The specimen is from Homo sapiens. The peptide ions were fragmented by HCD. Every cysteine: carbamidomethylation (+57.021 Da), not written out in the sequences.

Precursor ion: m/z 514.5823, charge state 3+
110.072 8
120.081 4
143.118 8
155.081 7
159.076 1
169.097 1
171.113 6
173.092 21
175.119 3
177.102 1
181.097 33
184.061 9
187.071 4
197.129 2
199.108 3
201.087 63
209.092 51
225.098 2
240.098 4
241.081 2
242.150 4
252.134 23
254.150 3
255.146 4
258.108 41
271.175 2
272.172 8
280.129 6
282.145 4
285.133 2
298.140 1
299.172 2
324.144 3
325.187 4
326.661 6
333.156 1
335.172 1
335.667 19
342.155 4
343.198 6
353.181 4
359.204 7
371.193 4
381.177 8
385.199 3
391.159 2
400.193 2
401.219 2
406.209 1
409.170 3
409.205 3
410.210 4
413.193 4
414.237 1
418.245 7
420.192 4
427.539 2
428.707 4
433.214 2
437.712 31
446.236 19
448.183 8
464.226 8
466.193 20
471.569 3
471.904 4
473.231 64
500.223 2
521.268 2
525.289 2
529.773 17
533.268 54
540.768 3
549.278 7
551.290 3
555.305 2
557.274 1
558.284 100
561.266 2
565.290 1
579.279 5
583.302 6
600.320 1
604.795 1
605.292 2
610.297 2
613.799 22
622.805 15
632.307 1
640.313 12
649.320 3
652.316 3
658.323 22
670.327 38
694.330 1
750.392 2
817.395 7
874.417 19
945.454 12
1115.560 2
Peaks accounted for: 175.119 (y1 +R); 272.172 (y2 +P); 359.204 (y3 +S); 446.236 (y4 +S); 533.268 (y5 +S); 670.327 (y6 +H); 335.667 (y6 2+); 817.395 (y7 +F); 409.205 (y7 2+); 874.417 (y8 +G); 437.712 (y8 2+); 945.454 (y9 +A); 473.231 (y9 2+); 529.773 (y10 2+ +L); 1115.560 (y11 +G); 558.284 (y11 2+); 622.805 (y12 2+ +E); 658.323 (y13 2+ +A); 471.569 (y14 3+ +P); 298.140 (b3 +EPA); 255.146 (y2-NH3); 652.316 (y6-H2O); 326.661 (y6-H2O 2+); 400.193 (y7-H2O 2+); 428.707 (y8-H2O 2+); 464.226 (y9-H2O 2+); 549.278 (y11-H2O 2+); 613.799 (y12-H2O 2+); 649.320 (y13-H2O 2+); 209.092 (b2-H2O); 280.129 (b3-H2O); 409.170 (b4-H2O); 466.193 (b5-H2O); 579.279 (b6-H2O); 199.108 (a2); 143.118 (internal GL-CO); 159.076 (internal EG-CO); 169.097 (internal PA); 171.113 (internal GL); 173.092 (internal AE-CO); 187.071 (internal EG); 201.087 (internal AE); 225.098 (internal HS); 240.098 (internal AEG-H2O); 242.150 (internal GLA); 258.108 (internal AEG); 285.133 (internal FH); 299.172 (internal GLAG); 342.155 (internal GFH); 371.193 (internal AEGL); 413.193 (internal AGFH); 110.072 (H immonium); 120.081 (F immonium); 471.904 (y14 3+ 13C)
Suggested sequence: EPAEGLAGFHSSSPR
How sure: very strong, 99%
Elemental formula: C66H100N20O23
Share of listed intensity explained: 80%
From protein: KN motif and ankyrin repeat domain-containing protein 4 (KANK4, Q5T7N3)
Location: 205-219
Taxon: Homo sapiens
Neutral mass: 1540.725 Da
Order not shown by the fragments: none